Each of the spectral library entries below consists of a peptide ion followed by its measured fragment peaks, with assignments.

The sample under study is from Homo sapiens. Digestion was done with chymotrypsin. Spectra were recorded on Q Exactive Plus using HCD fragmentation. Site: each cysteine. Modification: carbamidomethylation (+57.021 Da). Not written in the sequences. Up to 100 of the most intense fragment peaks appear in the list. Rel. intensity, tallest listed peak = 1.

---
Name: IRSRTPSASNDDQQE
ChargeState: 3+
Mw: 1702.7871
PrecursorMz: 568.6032
peak_list:
- [101.065, 0.019]
- [101.071, 0.092, "imm Q"]
- [102.056, 0.053, "imm E"]
- [110.072, 0.136]
- [120.081, 0.022]
- [129.066, 0.074]
- [129.102, 0.116]
- [130.050, 0.105, "y1-18"]
- [133.061, 0.028]
- [136.076, 0.030]
- [147.619, 0.021]
- [148.061, 0.161, "y1"]
- [156.077, 0.071]
- [163.029, 0.015]
- [171.237, 0.017]
- [182.081, 0.041]
- [240.096, 0.033]
- [241.082, 0.103]
- [244.092, 0.040, "int. DQ"]
- [258.108, 0.158, "y2-18"]
- [259.092, 0.137, "y2-17"]
- [276.119, 0.041, "y2"]
- [324.120, 0.023]
- [352.114, 0.073]
- [370.127, 0.022]
- [387.148, 0.018, "y3-17"]
- [395.870, 0.037]
- [399.735, 0.017, "b7^2"]
- [399.791, 0.017]
- [407.557, 0.017]
- [407.779, 0.017]
- [421.248, 0.021]
- [422.197, 0.022]
- [435.251, 0.077, "b8^2"]
- [478.766, 0.053, "b9^2"]
- [511.498, 0.024]
- [514.584, 0.024]
- [519.580, 0.033]
- [527.282, 0.028]
- [535.791, 0.204, "b10^2"]
- [544.293, 0.019]
- [547.572, 0.023]
- [553.266, 0.023]
- [554.229, 0.028]
- [556.607, 0.027]
- [557.304, 0.036]
- [560.266, 0.025]
- [562.275, 0.062]
- [564.774, 0.022]
- [584.791, 0.044, "b11-17^2"]
- [593.302, 0.494, "b11^2"]
- [614.823, 0.049]
- [615.337, 0.026]
- [628.802, 0.027]
- [641.809, 0.086, "b12-18^2"]
- [642.309, 0.094, "b12-17^2"]
- [650.816, 1.000, "b12^2"]
- [659.327, 0.134]
- [688.330, 0.022]
- [697.331, 0.052]
- [700.849, 0.038]
- [705.834, 0.025, "b13-18^2"]
- [706.330, 0.042, "b13-17^2"]
- [714.844, 0.399, "b13^2"]
- [723.357, 0.050]
- [756.360, 0.025]
- [764.872, 0.076]
- [778.873, 0.107, "b14^2"]
Confidence in the match: confident

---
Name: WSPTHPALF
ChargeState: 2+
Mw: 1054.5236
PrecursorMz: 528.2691
peak_list:
- [102.055, 0.088]
- [105.708, 0.037]
- [108.663, 0.033]
- [110.071, 0.570, "imm H"]
- [120.081, 1.000, "imm F"]
- [129.102, 0.375]
- [130.050, 0.049]
- [130.065, 0.663]
- [132.081, 0.271]
- [132.102, 0.126]
- [134.993, 0.082]
- [136.076, 0.200]
- [138.066, 0.050]
- [141.102, 0.056]
- [145.885, 0.035]
- [156.080, 0.173]
- [157.133, 0.060]
- [158.839, 0.044]
- [159.091, 0.840, "imm W"]
- [165.055, 0.042]
- [166.086, 0.608, "y1"]
- [169.097, 0.161]
- [170.060, 0.220]
- [173.129, 0.068]
- [174.091, 0.078]
- [178.054, 0.101]
- [182.081, 0.047]
- [183.092, 0.057]
- [183.113, 0.069]
- [185.165, 0.050]
- [187.087, 0.062]
- [187.143, 0.048]
- [188.071, 0.102]
- [200.140, 0.073]
- [201.102, 0.120]
- [201.123, 0.054]
- [205.099, 0.038]
- [210.025, 0.206]
- [226.798, 0.085]
- [228.113, 0.186]
- [228.133, 0.067]
- [229.097, 0.152]
- [229.155, 0.162]
- [235.118, 0.078]
- [240.137, 0.045]
- [242.151, 0.037]
- [244.092, 0.040]
- [246.123, 0.298, "a2"]
- [251.149, 0.076]
- [252.632, 0.045]
- [253.133, 0.060]
- [257.092, 0.521]
- [274.118, 0.235, "b2"]
- [279.169, 0.237, "y2"]
- [282.181, 0.128, "int. PAL"]
- [306.155, 0.044, "int. HPA"]
- [318.156, 0.097, "int. PTH-18"]
- [336.167, 0.181, "int. PTH"]
- [364.162, 0.057]
- [366.677, 0.191]
- [379.082, 0.050]
- [380.675, 0.102]
- [391.720, 0.048]
- [423.198, 0.078, "int. SPTH"]
- [430.957, 0.043]
- [447.261, 0.291, "y4"]
- [455.240, 0.049]
- [476.259, 0.070]
- [491.289, 0.040]
- [504.255, 0.219, "int. PTHPA"]
- [510.066, 0.061]
- [564.254, 0.089]
- [566.308, 0.054]
- [576.204, 0.039]
- [584.318, 0.067, "y5"]
- [589.347, 0.086]
- [591.288, 0.043]
- [609.275, 0.055, "b5"]
- [617.342, 0.225, "int. PTHPAL"]
- [704.369, 0.070]
- [760.340, 0.159]
- [764.411, 0.057, "y7-18"]
- [782.417, 0.457, "y7"]
- [869.452, 0.178, "y8"]
- [870.442, 0.102]
- [873.424, 0.051]
- [924.457, 0.055]
Confidence in the match: confident

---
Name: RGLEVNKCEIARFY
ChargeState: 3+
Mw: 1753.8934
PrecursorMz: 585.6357
peak_list:
- [102.055, 0.086, "imm E"]
- [104.053, 0.045]
- [106.494, 0.038]
- [110.071, 0.137]
- [120.081, 0.345, "imm F"]
- [129.102, 0.888]
- [132.102, 0.077]
- [133.043, 0.128, "imm C(cam)"]
- [136.075, 0.200, "imm Y"]
- [143.118, 0.045]
- [150.058, 0.054]
- [157.108, 0.043]
- [157.134, 0.054, "int. IA-28"]
- [159.091, 0.051]
- [165.054, 0.076]
- [166.086, 0.131]
- [173.128, 0.042]
- [178.054, 0.046]
- [182.081, 0.138, "y1"]
- [185.128, 0.086, "int. IA"]
- [187.144, 0.101]
- [188.070, 0.134]
- [193.097, 0.043]
- [199.071, 0.043]
- [200.103, 0.038]
- [201.123, 0.050, "int. EV-28"]
- [203.139, 0.037]
- [205.097, 0.084]
- [209.092, 0.043]
- [210.025, 0.178]
- [214.154, 0.040]
- [215.139, 0.067]
- [226.118, 0.525]
- [229.119, 0.040, "int. EV"]
- [229.155, 0.038]
- [242.150, 0.048]
- [243.145, 0.055, "int. NK"]
- [244.165, 0.044]
- [262.085, 0.045, "int. CE-28"]
- [263.138, 0.157]
- [290.080, 0.076, "int. CE"]
- [325.187, 0.051]
- [327.211, 0.064, "b3"]
- [390.230, 0.076, "b7-18^2"]
- [390.723, 0.059, "b7-17^2"]
- [399.237, 0.049, "b7^2"]
- [416.226, 0.059]
- [424.739, 0.207]
- [425.234, 0.213]
- [428.262, 0.052, "a4"]
- [439.230, 0.037, "b4-17"]
- [447.729, 0.047]
- [456.256, 0.539, "b4"]
- [465.251, 0.077]
- [470.247, 0.081, "b8-18^2"]
- [470.734, 0.126, "b8-17^2"]
- [476.258, 0.096]
- [479.248, 0.231, "b8^2"]
- [483.247, 0.041]
- [485.252, 0.065, "y3"]
- [507.776, 0.065]
- [515.945, 0.054]
- [519.931, 0.045]
- [525.609, 0.068]
- [525.945, 0.091]
- [527.332, 0.147]
- [531.286, 0.112]
- [535.261, 0.052, "b9-17^2"]
- [536.285, 0.062]
- [537.310, 0.038, "b5-18"]
- [543.771, 0.219, "b9^2"]
- [555.323, 0.447, "b5"]
- [556.281, 0.317, "y4"]
- [572.351, 0.093]
- [573.959, 0.083]
- [579.637, 0.047, "p-18^3"]
- [579.963, 0.463, "p-17^3"]
- [592.288, 0.057, "y9-17^2"]
- [600.311, 0.061, "b10^2"]
- [634.341, 0.064]
- [641.375, 0.096, "a6"]
- [652.338, 0.053, "b6-17"]
- [669.369, 1.000, "b6"]
- [686.392, 0.121]
- [739.015, 0.040]
- [780.427, 0.111, "b7-17"]
- [781.415, 0.047]
- [787.408, 0.143, "b13^2"]
- [795.384, 0.052]
- [797.461, 0.291, "b7"]
- [798.412, 0.633, "y6"]
- [869.338, 0.047]
- [922.544, 0.069]
- [940.449, 0.041, "b8-17"]
- [941.441, 0.037]
- [957.375, 0.068]
- [958.443, 0.805, "y7"]
- [968.411, 0.043]
- [986.492, 0.047]
- [1086.526, 0.091, "b9"]
Confidence in the match: confident

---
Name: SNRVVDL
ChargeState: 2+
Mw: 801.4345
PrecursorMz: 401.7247
peak_list:
- [101.071, 0.013]
- [102.055, 0.020]
- [104.053, 0.012]
- [110.071, 0.027]
- [115.051, 0.023]
- [120.081, 0.061]
- [129.102, 0.126]
- [132.102, 0.664, "y1"]
- [133.086, 0.014]
- [136.076, 0.023]
- [141.102, 0.026]
- [150.058, 0.021]
- [155.081, 0.027]
- [157.061, 0.038]
- [166.086, 0.061]
- [169.097, 0.015]
- [171.149, 0.022, "int. VV-28"]
- [173.129, 0.017]
- [174.087, 0.013, "a2"]
- [178.053, 0.022]
- [179.596, 0.012]
- [183.113, 0.056]
- [185.056, 0.015, "b2-17"]
- [185.165, 0.019]
- [187.108, 0.093, "int. VD-28"]
- [188.071, 0.012]
- [197.129, 0.012]
- [199.145, 0.013, "int. VV"]
- [201.123, 0.276]
- [202.082, 0.032, "b2"]
- [205.097, 0.011]
- [206.619, 0.035]
- [210.025, 0.016]
- [211.107, 0.025]
- [212.091, 0.118]
- [215.103, 0.124, "int. VD"]
- [215.132, 0.196]
- [229.116, 0.110, "y2-18"]
- [229.631, 0.012]
- [233.149, 0.012]
- [240.134, 0.012]
- [247.129, 0.513, "y2"]
- [247.154, 0.021]
- [256.152, 0.076]
- [264.666, 0.234]
- [272.646, 0.022]
- [278.663, 0.014, "b5^2"]
- [313.174, 0.013]
- [313.667, 0.019]
- [322.179, 0.019]
- [327.174, 0.014, "b6-18^2"]
- [327.213, 0.013]
- [327.665, 0.016, "b6-17^2"]
- [330.187, 0.015, "a3"]
- [336.178, 0.039, "b6^2"]
- [341.157, 0.053, "b3-17"]
- [344.200, 0.016]
- [346.196, 0.017, "y3"]
- [358.183, 0.352, "b3"]
- [358.228, 0.015]
- [369.218, 0.011]
- [378.722, 0.013]
- [387.181, 0.012]
- [412.232, 0.022]
- [422.209, 0.012]
- [429.256, 0.129, "a4"]
- [439.240, 0.014, "b4-18"]
- [440.225, 0.066, "b4-17"]
- [456.268, 0.060]
- [457.187, 0.014]
- [457.251, 0.425, "b4"]
- [470.274, 0.052, "int. RVVD"]
- [471.269, 0.012]
- [473.210, 0.012]
- [487.762, 0.017]
- [488.274, 0.012]
- [493.768, 0.015]
- [511.297, 0.020]
- [528.243, 0.017]
- [528.325, 0.375, "a5"]
- [539.293, 0.050, "b5-17"]
- [556.231, 0.016]
- [556.320, 0.592, "b5"]
- [556.409, 0.014]
- [570.325, 0.025]
- [572.281, 0.023]
- [573.348, 0.018]
- [583.363, 0.018]
- [584.314, 0.063]
- [586.296, 0.012]
- [595.282, 0.013]
- [599.362, 0.095]
- [601.270, 0.014]
- [601.364, 0.074, "y5"]
- [642.366, 0.013]
- [653.347, 0.013]
- [654.324, 0.068, "b6-17"]
- [671.347, 1.000, "b6"]
- [689.353, 0.022]
- [715.406, 0.053, "y6"]
Confidence in the match: confident

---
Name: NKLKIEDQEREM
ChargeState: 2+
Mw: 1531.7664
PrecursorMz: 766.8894
peak_list:
- [104.053, 0.022, "imm M"]
- [109.395, 0.037]
- [110.072, 0.073]
- [116.607, 0.034]
- [129.102, 0.548]
- [130.841, 0.036]
- [136.076, 0.039]
- [156.077, 0.024]
- [159.077, 0.025]
- [160.043, 0.040]
- [178.053, 0.116]
- [182.082, 0.061]
- [184.108, 0.089]
- [187.108, 0.049]
- [197.165, 0.051]
- [198.123, 0.076]
- [202.083, 0.059]
- [209.092, 0.203]
- [210.025, 0.254]
- [212.041, 0.030]
- [225.135, 0.050, "b2-18"]
- [226.118, 0.340, "b2-17"]
- [227.102, 0.032]
- [236.040, 0.022]
- [240.135, 0.033]
- [242.186, 0.073, "int. KL"]
- [243.145, 0.452, "b2"]
- [252.170, 0.032]
- [270.181, 0.067]
- [272.136, 0.044]
- [273.120, 0.042]
- [279.134, 0.051]
- [284.162, 0.032]
- [321.192, 0.079]
- [328.235, 0.029, "a3"]
- [338.217, 0.224, "b3-18"]
- [339.199, 0.111, "b3-17"]
- [345.140, 0.027]
- [356.229, 0.526, "b3"]
- [370.209, 0.031]
- [402.162, 0.033]
- [418.718, 0.052]
- [427.231, 0.025]
- [427.727, 0.030]
- [435.199, 0.084, "y3"]
- [436.236, 0.113]
- [467.297, 0.038, "b4-17"]
- [472.234, 0.025]
- [472.296, 0.027]
- [473.735, 0.035]
- [474.229, 0.022]
- [484.262, 0.056]
- [484.326, 0.067, "b4"]
- [492.776, 1.000]
- [513.313, 0.073]
- [531.256, 0.047]
- [564.246, 0.042, "y4"]
- [579.400, 0.075, "b5-18"]
- [580.387, 0.032, "b5-17"]
- [589.277, 0.136, "y9^2"]
- [597.409, 0.111, "b5"]
- [627.844, 0.068, "b10^2"]
- [645.824, 0.135, "y10^2"]
- [657.310, 0.181]
- [683.858, 0.023, "b11-17^2"]
- [692.296, 0.329, "y5"]
- [692.862, 0.060]
- [698.381, 0.163]
- [701.372, 0.092]
- [709.867, 0.137, "y11^2"]
- [714.864, 0.023]
- [715.369, 0.033]
- [726.443, 0.041, "b6"]
- [737.363, 0.022]
- [739.396, 0.055]
- [749.371, 0.061]
- [749.864, 0.055]
- [757.390, 0.025]
- [757.883, 0.126, "p-18^2"]
- [758.377, 0.416, "p-17^2"]
- [807.327, 0.181, "y6"]
- [808.974, 0.025]
- [809.469, 0.049]
- [824.447, 0.039, "b7-17"]
- [841.477, 0.125, "b7"]
- [871.473, 0.028]
- [918.370, 0.042, "y7-18"]
- [936.371, 0.477, "y7"]
- [967.510, 0.040]
- [984.545, 0.577]
- [1049.454, 0.644, "y8"]
- [1061.514, 0.026]
- [1098.570, 0.033, "b9"]
- [1099.548, 0.045]
- [1177.550, 0.708, "y9"]
- [1198.504, 0.028]
- [1290.347, 0.032]
- [1290.638, 0.420, "y10"]
- [1313.618, 0.119]
- [1315.610, 0.046]
Confidence in the match: confident